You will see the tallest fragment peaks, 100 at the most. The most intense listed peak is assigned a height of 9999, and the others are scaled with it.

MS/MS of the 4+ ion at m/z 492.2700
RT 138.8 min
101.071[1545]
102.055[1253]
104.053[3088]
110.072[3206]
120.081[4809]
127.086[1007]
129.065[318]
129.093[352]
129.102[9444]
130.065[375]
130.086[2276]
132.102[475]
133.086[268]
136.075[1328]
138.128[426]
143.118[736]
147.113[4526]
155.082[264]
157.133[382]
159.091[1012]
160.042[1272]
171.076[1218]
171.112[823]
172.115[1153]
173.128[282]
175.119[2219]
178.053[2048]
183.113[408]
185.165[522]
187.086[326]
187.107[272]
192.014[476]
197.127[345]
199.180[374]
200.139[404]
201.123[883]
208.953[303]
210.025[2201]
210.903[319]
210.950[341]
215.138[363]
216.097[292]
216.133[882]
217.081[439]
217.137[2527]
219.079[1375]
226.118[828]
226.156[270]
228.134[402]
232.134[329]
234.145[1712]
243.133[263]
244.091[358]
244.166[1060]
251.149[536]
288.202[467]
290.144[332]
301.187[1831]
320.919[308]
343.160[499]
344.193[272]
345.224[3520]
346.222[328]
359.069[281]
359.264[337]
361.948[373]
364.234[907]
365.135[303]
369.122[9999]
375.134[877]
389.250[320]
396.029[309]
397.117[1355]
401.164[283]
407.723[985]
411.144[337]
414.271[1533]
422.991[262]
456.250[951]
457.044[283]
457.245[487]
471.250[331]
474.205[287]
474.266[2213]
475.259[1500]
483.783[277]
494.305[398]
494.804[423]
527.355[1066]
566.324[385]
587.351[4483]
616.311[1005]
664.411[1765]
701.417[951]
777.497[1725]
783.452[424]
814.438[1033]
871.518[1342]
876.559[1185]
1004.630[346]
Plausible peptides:
  MIKNEVDMQVLHLLGPK isolated at M+1 [0.75]
  MIKNEVDMQ[+0.9840]VLHLLGPK [0.10]
From protein: Glutamine--tRNA ligase (QARS1, P47897)
Protein's organism: Homo sapiens
Observed mass: 1965.051 Da (M+1 peak)
Interpreted peaks under the best match:
  101.071 imm(Q)
  102.055 imm(E)
  104.053 imm(M)
  110.072 imm(H)
  129.102 y1-18
  130.086 y1-17
  147.113 y1
  217.137 a2
  226.156 y2-18
  244.166 y2
  301.187 y3
  343.160 internal NEV
  364.234 internal LHL
  375.134 internal DMQ
  389.250 y7^2+
  414.271 y4
  474.205 internal VDMQ
  494.305 y9-17^2+
  494.804 y9-17^2+ 13C
  527.355 y5
  616.311 b5
  664.411 y6
  777.497 y7
  876.559 y8
  1004.630 y9

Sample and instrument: Taxon: Homo sapiens. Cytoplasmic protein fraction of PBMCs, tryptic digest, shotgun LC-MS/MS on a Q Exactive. Sample conditions: material: peripheral blood mononuclear cells; treatment: inflammatory stimulation plus dexamethasone; extract: cytoplasmic proteins. Peptides were produced with trypsin as the protease. Ions fragmented via HCD.